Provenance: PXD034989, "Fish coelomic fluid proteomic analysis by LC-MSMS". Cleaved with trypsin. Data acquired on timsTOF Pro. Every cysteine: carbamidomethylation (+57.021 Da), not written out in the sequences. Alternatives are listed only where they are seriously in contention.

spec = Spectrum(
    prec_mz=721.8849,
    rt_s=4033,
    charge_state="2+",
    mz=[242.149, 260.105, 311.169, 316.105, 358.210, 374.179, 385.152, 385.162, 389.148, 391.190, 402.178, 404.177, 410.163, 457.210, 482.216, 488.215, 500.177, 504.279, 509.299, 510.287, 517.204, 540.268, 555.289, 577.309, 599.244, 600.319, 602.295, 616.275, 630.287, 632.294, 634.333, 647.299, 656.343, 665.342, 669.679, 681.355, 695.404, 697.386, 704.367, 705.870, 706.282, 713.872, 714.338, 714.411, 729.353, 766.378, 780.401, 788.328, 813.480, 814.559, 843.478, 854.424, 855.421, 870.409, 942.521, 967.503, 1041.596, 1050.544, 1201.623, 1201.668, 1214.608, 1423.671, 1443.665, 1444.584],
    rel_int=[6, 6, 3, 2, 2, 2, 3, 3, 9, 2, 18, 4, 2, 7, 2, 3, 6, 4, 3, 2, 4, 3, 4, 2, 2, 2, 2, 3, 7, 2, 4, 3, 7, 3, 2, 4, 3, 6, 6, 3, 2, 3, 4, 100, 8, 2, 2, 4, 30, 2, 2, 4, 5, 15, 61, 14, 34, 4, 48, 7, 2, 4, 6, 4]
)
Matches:
1) LQCVEVPILSER | 99%
Elemental formula: C62H107N17O20S
Matched intensity: 69%
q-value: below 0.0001
Residues the ladder does not order: P7-I8, S10-R12
Interpreted peaks:
b_2	242.149
internal CV	260.105
a_3	374.179
b_3-NH3	385.152
internal CVE	389.148
y_3	391.190
b_3	402.178
internal CVEV	488.215
y_4	504.279
internal QCVE	517.204
a_5	602.295
b_5	630.287
y_11-H2O²⁺	656.343
y_11²⁺	665.342
y_6-NH3	697.386
y_6	714.411
b_6	729.353
y_7	813.480
y_8	942.521
y_9	1041.596
y_10	1201.623